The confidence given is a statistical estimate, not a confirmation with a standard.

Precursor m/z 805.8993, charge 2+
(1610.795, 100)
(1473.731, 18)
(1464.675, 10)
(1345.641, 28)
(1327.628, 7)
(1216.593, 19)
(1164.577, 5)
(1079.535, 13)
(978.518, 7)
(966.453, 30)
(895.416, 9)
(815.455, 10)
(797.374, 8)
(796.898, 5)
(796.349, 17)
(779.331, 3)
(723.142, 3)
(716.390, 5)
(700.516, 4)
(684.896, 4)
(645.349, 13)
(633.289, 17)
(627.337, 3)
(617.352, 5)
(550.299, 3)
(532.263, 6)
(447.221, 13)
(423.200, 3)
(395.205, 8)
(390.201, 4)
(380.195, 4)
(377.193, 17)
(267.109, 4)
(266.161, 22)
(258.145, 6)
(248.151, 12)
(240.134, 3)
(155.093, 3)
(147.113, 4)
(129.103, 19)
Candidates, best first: {"HKEHIAVYGEGNEK": "firm"}
Intensity explained: 94%
Bonds covered: 11 of 13
Organism: Sordaria macrospora
Precursor neutral mass: 1609.784 Da
Peak assignments:
m/z 129.103: y1-H2O
m/z 147.113: y1
m/z 248.151: b2-H2O
m/z 258.145: y2-H2O
m/z 266.161: b2
m/z 267.109: internal EH
m/z 377.193: b3-H2O
m/z 380.195: internal EHI
m/z 390.201: y3
m/z 395.205: b3
m/z 447.221: y4
m/z 532.263: b4
m/z 617.352: a5
m/z 627.337: b5-H2O
m/z 633.289: y6
m/z 645.349: b5
m/z 716.390: b6
m/z 779.331: y7-NH3
m/z 796.349: y7
m/z 796.898: p-H2O++
m/z 815.455: b7
m/z 895.416: y8
m/z 966.453: y9
m/z 978.518: b8
m/z 1079.535: y10
m/z 1164.577: b10
m/z 1216.593: y11
m/z 1327.628: y12-H2O
m/z 1345.641: y12
m/z 1464.675: b13
m/z 1473.731: y13
m/z 1610.795: p

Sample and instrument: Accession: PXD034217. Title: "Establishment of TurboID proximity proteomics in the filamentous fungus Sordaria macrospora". Sample species: Sordaria macrospora. Sample conditions: material: mycelium; medium: Sordaria Westergaard's medium with 50 nM biotin and 40 mg/L arginine; time: 4 days growth; treatment: biotin boost 10 µM, 30 min; extract: biotin affinity purification (Strep-Tactin). Protease for the digest: trypsin. Acquired on Q Exactive HF. These are deconvoluted peaks, so an ion of higher charge, the precursor included, can appear at its 1+ m/z.